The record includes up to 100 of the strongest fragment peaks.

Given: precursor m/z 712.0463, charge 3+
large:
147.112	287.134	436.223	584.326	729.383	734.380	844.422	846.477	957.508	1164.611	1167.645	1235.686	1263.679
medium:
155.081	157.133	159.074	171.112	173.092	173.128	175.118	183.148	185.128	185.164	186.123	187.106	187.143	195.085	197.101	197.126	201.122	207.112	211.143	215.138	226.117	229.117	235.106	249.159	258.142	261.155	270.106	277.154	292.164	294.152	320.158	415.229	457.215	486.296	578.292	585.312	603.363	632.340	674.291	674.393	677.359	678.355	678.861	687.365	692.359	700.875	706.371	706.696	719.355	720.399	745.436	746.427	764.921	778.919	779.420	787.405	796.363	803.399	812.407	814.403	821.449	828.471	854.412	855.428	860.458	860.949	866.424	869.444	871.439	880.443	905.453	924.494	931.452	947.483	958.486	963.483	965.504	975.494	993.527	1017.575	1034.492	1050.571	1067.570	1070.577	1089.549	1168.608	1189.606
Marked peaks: 287.134 y(3) +PGN | 415.229 y(4) +K | 578.292 y(5) +Y | 677.359 y(6) +V | 734.380 y(7) +G | 871.439 y(8) +H | 436.223 y(8)++ | 603.363 b(5) | 674.393 b(6) +A | 745.436 b(7) +A | 846.477 b(8) +T | 1050.571 b(10) +FG | 1164.611 b(11) +N | 1263.679 b(12) +V | 632.340 b(12)++ | 700.875 b(13)++ +H | 729.383 b(14)++ +G | 778.919 b(15)++ +V | 860.458 b(16)++ +Y | 924.494 b(17)++ +K | 270.106 y(3)-NH3 | 854.412 y(8)-NH3 | 814.403 y(16)-NH3++ | 197.101 b(2)-NH3 | 828.471 b(8)-H2O | 692.359 b(13)-NH3++ | 1235.686 a(12) | 706.371 precursor-NH3+++ | 320.158 int ATF | 457.215 int HGVY | 779.420 b(15)++ M+1
Match: GRYLLAATFGNVHGVYKPGN
Confidence in the match: very strong
Mods: none | Molecular formula: C98H148N28O26 | Theoretical neutral mass: 2133.1120 Da | Intensity explained: 42% | Measured neutral mass: 2133.117 Da

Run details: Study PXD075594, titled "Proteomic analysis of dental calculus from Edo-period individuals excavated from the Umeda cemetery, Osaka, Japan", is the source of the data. Conditions of this sample: organism: Homo sapiens; material: dental calculus (archaeological). Digestion: trypsin. Note that the data were acquired on Q Exactive Plus with HCD fragmentation.